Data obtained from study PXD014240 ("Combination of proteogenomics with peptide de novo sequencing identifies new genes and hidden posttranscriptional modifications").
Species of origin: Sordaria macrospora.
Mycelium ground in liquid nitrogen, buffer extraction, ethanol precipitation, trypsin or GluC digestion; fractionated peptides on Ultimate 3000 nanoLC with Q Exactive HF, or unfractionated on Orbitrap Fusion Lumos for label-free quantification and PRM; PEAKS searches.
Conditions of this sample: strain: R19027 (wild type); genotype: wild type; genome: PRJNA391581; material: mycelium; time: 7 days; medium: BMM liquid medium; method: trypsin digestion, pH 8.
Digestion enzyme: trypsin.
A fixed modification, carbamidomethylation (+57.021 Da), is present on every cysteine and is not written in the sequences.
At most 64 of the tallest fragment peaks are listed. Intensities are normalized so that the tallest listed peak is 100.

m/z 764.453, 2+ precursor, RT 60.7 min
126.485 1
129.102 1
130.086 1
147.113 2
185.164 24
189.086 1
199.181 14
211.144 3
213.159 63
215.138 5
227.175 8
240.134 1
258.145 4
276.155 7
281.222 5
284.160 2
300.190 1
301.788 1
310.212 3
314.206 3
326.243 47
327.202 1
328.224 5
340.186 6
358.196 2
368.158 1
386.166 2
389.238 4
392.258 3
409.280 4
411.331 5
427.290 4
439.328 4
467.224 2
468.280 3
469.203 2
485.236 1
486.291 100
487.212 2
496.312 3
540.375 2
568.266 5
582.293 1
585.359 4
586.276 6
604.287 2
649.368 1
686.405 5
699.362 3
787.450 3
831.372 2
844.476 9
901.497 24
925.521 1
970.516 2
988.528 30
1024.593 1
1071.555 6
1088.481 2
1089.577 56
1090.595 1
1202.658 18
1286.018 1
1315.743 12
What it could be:
1. LVLITSGGTTVPLEK (99%)
Mods: none
Explained intensity: 88%
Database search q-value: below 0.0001
Order not shown by the fragments: L1-V2
Fragment ions: 129.102 y1-H2O; 130.086 y1-NH3; 147.113 y1; 185.164 a2; 189.086 TS internal; 199.181 LI-CO internal; 211.144 PL internal; 213.159 b2; 215.138 IT internal; 227.175 LI internal; 258.145 y2-H2O; 276.155 y2; 310.212 VPL internal; 326.243 b3; 328.224 LIT internal; 340.186 PLE internal; 389.238 y3; 411.331 a4; 427.290 VLIT internal; 439.328 b4; 468.280 y4-H2O; 486.291 y4; 540.375 b5; 585.359 y5; 649.368 y13-H2O 2+; 686.405 y6; 787.450 y7; 844.476 y8; 901.497 y9; 970.516 y10-H2O; 988.528 y10; 1024.593 b11-H2O; 1089.577 y11; 1202.658 y12; 1315.743 y13